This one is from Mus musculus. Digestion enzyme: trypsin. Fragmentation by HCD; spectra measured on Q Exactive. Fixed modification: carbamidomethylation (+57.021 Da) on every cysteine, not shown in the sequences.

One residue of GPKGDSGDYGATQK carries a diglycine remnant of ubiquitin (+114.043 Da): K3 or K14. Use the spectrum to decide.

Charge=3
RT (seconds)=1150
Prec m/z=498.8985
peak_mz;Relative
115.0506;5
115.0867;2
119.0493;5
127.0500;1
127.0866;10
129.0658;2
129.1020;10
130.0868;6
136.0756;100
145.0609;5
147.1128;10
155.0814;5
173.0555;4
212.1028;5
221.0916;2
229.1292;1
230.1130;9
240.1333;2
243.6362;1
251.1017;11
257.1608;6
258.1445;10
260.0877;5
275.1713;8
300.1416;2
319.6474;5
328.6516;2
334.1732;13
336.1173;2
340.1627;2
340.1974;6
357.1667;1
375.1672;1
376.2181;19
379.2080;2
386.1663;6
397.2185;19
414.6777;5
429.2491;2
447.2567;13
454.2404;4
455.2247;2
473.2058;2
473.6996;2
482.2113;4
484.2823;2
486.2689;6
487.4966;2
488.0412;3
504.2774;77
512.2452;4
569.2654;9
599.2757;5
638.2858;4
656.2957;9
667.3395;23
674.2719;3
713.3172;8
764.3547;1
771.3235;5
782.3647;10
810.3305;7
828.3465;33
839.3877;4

The modification resides on K3; written in full, GPK[+114.0429]GDSGDYGATQK. On the basis of y5 at 504.2774, y6 at 667.3395 and b8 at 828.3465, the site that fits is K3, not K14.

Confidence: 0.98
Fragment annotation: 136.0756 is immonium Y; 504.2774 is y5; 828.3465 is b8; 667.3395 is y6; 376.2181 is y3; 397.2185 is b3; 334.1732 is y6^2; 447.2567 is y4; 782.3647 is y7; 258.1445 is y2-NH3; 129.1020 is y1-H2O; 127.0866 is a2; 147.1128 is y1; 230.1130 is int(TQ); 569.2654 is b5; 656.2957 is b6; 275.1713 is y2; 713.3172 is b7; 810.3305 is b8-H2O; 130.0868 is y1-NH3; 340.1974 is int(PK[+114.0429]); 486.2689 is y5-H2O; 257.1608 is y2-H2O; 599.2757 is int(PK[+114.0429]GDS); 260.0877 is int(GDS); 145.0609 is int(SG); 155.0814 is b2; 414.6777 is b8^2; 212.1028 is int(TQ-H2O); 319.6474 is b6-H2O^2; 512.2452 is int(PK[+114.0429]GD); 638.2858 is b6-H2O; 839.3877 is y8; 454.2404 is b4; 173.0555 is int(GD); 221.0916 is int(YG); 429.2491 is y4-H2O; 129.0658 is int(GA); 379.2080 is b3-H2O; 328.6516 is b6^2; 336.1173 is int(GDY); 127.0500 is int(SG-H2O); 357.1667 is b7^2; 243.6362 is y5-H2O^2; 764.3547 is y7-H2O